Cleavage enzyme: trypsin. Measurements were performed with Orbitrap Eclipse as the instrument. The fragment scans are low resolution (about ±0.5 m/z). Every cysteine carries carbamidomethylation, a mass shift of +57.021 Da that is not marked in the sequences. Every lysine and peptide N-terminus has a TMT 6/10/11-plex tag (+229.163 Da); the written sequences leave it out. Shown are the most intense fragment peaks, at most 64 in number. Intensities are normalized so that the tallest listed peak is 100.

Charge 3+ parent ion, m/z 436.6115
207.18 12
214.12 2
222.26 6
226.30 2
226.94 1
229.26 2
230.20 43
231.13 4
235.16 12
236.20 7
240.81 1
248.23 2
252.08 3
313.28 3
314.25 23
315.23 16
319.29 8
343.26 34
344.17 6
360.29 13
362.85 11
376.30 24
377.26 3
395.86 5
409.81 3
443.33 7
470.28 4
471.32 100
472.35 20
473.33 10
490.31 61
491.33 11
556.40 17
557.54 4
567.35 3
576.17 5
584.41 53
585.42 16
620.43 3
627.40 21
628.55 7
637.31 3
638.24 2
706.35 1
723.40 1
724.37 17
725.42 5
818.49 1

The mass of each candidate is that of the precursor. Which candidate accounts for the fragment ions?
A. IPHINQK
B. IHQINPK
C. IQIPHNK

It's C: IQIPHNK. Matched b and y fragment ions: 2 for A, 4 for B and 11 for C.

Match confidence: very high
Assignments:
y1: 376.30
y2: 490.31
y3: 627.40
y3²⁺: 314.25
y4: 724.37
y4²⁺: 362.85
b1: 343.26
b2: 471.32
b3: 584.41
b5: 818.49
b5²⁺: 409.81
b3-NH3: 567.35
a2: 443.33
a3: 556.40
y1 M+1: 377.26
y2 M+1: 491.33
b3 M+1: 585.42
y3 M+1: 628.55
y4 M+1: 725.42